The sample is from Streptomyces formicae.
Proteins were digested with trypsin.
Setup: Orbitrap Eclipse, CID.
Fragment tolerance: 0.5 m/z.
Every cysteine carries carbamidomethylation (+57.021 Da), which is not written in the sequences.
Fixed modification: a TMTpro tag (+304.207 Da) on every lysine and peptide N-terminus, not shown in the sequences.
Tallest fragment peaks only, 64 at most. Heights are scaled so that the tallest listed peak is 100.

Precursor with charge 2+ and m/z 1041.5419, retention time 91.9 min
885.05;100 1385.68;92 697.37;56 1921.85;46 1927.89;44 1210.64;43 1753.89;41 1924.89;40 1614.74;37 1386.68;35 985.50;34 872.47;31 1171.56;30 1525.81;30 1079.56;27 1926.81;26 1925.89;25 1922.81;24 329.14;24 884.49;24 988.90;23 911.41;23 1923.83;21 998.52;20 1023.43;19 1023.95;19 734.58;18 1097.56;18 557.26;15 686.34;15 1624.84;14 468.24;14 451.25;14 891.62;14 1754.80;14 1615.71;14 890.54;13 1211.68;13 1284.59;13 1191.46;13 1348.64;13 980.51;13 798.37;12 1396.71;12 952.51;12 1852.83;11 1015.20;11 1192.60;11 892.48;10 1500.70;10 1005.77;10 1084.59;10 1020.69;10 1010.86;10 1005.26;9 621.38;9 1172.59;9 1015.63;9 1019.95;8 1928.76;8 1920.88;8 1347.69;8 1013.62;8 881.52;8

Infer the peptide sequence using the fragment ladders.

The uncharged mass of the precursor at m/z 1041.5419 (2+) is 2081.069 Da.

y ladder, starting at 19.018 for water plus a proton, read from the C-terminus:
y? 329.14: +310.12 = maybe F + Y, or M(+15.99) + Y; order not shown
y? 557.26: +228.12 = maybe D + L/I, or E + V, or M + P, or N + N; order not shown
y? 686.34: +129.08 = E
y? 872.47: +186.13 = W
y? 985.50: +113.03 = L/I
y? 1084.59: +99.09 = V
y? 1171.56: +86.97 = S
y? 1284.59: +113.03 = L/I
y? 1385.68: +101.09 = T
y? 1500.70: +115.02 = D
y? 1614.74: +114.04 = N
What is left from the last y ion to MH+: 467.34 = Y with the terminal +304.21

b ions: N-terminus first, starting mass one proton (1.007):
b1 468.24: +467.23 = Y with the terminal +304.21
b3 697.37: +229.13 = maybe D + N, or Q + T; order not shown
b4 798.37: +101.00 = T
b5 911.41: +113.04 = L/I
b6 998.52: +87.11 = S
b7 1097.56: +99.04 = V
b8 1210.64: +113.08 = L/I
b9 1396.71: +186.07 = W
b10 1525.81: +129.10 = E
b11 1624.84: +99.03 = V
b12 1753.89: +129.05 = E
Last b ion to MH+ minus water: 310.18 = maybe F + Y, or M(+15.99) + Y; order not shown

Combined: YNDTLSVLWEVE<310.12>. These steps give only the mass of each gap. Any L could be I.

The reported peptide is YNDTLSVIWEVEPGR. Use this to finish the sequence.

PGR accounts for the 310.12 gap (calc. 310.175).
Whole peptide: calculated 2081.075 Da, measured 2081.069.

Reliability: 99%
What each peak is:
| m/z | ion |
|---|---|
| 329.14 | y(3) |
| 557.26 | y(5) |
| 686.34 | y(6) |
| 872.47 | y(7) |
| 985.50 | y(8) |
| 1084.59 | y(9) |
| 1171.56 | y(10) |
| 1284.59 | y(11) |
| 1385.68 | y(12) |
| 1500.70 | y(13) |
| 1614.74 | y(14) |
| 468.24 | b(1) |
| 697.37 | b(3) |
| 798.37 | b(4) |
| 911.41 | b(5) |
| 998.52 | b(6) |
| 1097.56 | b(7) |
| 1210.64 | b(8) |
| 1396.71 | b(9) |
| 1525.81 | b(10) |
| 1624.84 | b(11) |
| 1753.89 | b(12) |
| 980.51 | b(6)-H2O |
| 1079.56 | b(7)-H2O |
| 1172.59 | y(10) isotope |
| 1211.68 | b(8) isotope |
| 1386.68 | y(12) isotope |
| 1615.71 | y(14) isotope |
| 1754.80 | b(12) isotope |